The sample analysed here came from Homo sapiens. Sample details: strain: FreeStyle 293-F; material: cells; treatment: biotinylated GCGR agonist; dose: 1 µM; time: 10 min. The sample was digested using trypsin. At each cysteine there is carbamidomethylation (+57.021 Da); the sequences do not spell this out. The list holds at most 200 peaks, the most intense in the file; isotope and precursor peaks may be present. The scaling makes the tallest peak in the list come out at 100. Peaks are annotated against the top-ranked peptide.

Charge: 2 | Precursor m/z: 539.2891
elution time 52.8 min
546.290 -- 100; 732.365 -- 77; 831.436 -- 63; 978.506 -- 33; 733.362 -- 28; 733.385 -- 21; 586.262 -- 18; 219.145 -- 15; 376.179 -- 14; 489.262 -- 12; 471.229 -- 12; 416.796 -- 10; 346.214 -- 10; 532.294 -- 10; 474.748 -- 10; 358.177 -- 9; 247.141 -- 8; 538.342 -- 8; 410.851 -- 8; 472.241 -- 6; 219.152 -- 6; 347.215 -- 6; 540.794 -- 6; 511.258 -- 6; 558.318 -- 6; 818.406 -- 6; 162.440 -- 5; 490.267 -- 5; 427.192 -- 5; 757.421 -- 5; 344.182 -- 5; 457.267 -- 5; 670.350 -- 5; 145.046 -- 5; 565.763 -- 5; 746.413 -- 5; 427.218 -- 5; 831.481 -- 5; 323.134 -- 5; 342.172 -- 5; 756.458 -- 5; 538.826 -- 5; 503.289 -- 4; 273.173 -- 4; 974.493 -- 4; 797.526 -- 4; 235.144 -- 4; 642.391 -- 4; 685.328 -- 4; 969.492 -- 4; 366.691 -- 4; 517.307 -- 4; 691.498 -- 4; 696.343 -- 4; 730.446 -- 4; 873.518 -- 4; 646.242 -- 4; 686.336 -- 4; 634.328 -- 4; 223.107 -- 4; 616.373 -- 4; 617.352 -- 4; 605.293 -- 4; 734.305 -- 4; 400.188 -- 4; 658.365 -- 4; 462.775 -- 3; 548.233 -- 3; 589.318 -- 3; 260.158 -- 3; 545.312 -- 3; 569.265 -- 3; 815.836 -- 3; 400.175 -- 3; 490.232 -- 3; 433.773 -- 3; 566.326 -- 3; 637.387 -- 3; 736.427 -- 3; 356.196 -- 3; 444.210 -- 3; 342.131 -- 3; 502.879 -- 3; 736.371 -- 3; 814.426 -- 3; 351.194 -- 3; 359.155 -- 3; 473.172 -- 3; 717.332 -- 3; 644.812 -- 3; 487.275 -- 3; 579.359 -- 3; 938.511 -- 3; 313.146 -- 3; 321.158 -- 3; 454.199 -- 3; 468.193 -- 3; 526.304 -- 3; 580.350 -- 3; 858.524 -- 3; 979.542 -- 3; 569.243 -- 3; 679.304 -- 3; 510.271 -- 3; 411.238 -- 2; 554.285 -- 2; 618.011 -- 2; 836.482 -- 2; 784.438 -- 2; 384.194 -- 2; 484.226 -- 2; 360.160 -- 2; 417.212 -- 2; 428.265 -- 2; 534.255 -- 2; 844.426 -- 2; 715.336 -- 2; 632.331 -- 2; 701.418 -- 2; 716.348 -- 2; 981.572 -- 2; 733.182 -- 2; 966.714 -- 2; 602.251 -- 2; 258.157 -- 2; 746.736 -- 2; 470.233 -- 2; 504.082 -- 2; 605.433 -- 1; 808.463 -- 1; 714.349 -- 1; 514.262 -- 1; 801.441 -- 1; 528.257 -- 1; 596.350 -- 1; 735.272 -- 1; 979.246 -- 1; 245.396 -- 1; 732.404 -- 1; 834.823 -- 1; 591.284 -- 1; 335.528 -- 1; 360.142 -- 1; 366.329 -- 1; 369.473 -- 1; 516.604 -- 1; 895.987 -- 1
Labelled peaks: 376.179 -> y3, 489.262 -> y4, 546.290 -> y5, 732.365 -> y6, 366.691 -> y6(2+), 831.436 -> y7, 978.506 -> y8, 247.141 -> b2, 346.214 -> b3, 532.294 -> b4, 589.318 -> b5, 358.177 -> y3-H2O, 359.155 -> y3-NH3, 472.241 -> y4-NH3, 714.349 -> y6-H2O, 715.336 -> y6-NH3, 814.426 -> y7-NH3, 219.152 -> a2, 490.267 -> y4 isotope, 733.362 -> y6 isotope
Possible sequences:
1) VFVWGLNDK (secure)
Formula: C52H76N12O13
Matched intensity: 46%
Bond coverage: 6 of 8
Protein: E3 ubiquitin-protein ligase HERC2 (HERC2, O95714)
Precursor neutral mass: 1076.564 Da